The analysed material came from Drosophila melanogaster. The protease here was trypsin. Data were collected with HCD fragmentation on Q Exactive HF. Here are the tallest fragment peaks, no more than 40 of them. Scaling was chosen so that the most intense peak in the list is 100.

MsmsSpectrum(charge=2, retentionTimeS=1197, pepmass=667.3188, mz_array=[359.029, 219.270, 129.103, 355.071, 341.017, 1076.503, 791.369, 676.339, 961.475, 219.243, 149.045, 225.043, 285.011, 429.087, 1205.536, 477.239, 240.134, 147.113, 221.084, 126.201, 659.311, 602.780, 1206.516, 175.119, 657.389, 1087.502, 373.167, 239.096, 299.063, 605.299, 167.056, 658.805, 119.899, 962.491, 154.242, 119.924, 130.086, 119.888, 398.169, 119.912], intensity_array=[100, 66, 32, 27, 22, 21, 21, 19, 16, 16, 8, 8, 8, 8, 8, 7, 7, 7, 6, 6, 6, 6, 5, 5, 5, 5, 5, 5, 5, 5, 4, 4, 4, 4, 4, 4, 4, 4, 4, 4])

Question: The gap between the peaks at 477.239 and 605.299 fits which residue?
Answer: The gap amounts to 128.060; the matching residue is glutamine (Q) at residue mass 128.059.

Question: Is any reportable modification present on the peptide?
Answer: Modifications to report: none.

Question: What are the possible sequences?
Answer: KEDGLDAQSSQR
Confidence: 0.99

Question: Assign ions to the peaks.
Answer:
ion	m/z
y1	175.119
b2-H2O	240.134
b3	373.167
y4	477.239
y5	605.299
parent-NH3(2+)	658.805
y6-NH3	659.311
y6	676.339
y7	791.369
y9	961.475
y10	1076.503
y11	1205.536